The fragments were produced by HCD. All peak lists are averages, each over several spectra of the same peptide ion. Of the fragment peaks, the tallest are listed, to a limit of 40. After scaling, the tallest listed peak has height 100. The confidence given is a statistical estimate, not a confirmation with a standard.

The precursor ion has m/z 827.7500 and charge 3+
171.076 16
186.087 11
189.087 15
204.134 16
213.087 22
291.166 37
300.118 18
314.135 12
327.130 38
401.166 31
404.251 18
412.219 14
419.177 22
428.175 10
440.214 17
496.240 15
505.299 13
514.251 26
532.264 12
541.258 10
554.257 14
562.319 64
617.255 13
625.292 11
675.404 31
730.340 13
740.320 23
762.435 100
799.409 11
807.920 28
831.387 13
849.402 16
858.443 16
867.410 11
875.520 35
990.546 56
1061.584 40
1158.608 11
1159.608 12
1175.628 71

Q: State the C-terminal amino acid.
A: Lysine (K).

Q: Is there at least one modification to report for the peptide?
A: None.

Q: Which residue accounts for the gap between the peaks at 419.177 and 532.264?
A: The observed gap, 113.087, agrees with the residue mass of leucine or isoleucine (L/I), 113.084.

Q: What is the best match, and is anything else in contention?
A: STETLSFTPDNINADISLGTLSGK
Confidence: firm

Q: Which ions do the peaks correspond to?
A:
* 171.08 = b2-H2O
* 186.09 = int. NA
* 189.09 = b2
* 204.13 = y2
* 213.09 = int. PD
* 291.17 = y3
* 300.12 = b3-H2O
* 314.14 = int. TPD
* 327.13 = int. PDN
* 401.17 = b4-H2O
* 404.25 = y4
* 419.18 = b4
* 428.18 = int. TPDN
* 440.21 = int. PDNI
* 505.30 = y5
* 514.25 = b5-H2O
* 532.26 = b5
* 554.26 = int. PDNIN
* 562.32 = y6
* 625.29 = int. PDNINA
* 675.40 = y7
* 762.44 = y8
* 799.41 = y16-NH3 2+
* 807.92 = y16 2+
* 849.40 = b8-H2O
* 858.44 = y17 2+
* 867.41 = b8
* 875.52 = y9
* 990.55 = y10
* 1061.58 = y11
* 1158.61 = y12-NH3
* 1159.61 = y12-NH3 13C
* 1175.63 = y12

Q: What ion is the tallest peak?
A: Peak at m/z 762.435, assigned y8: the last 8 residues (SLGTLSGK), charge 1+.

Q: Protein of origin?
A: Protease 7 (ompT, P09169), residues 21 to 44.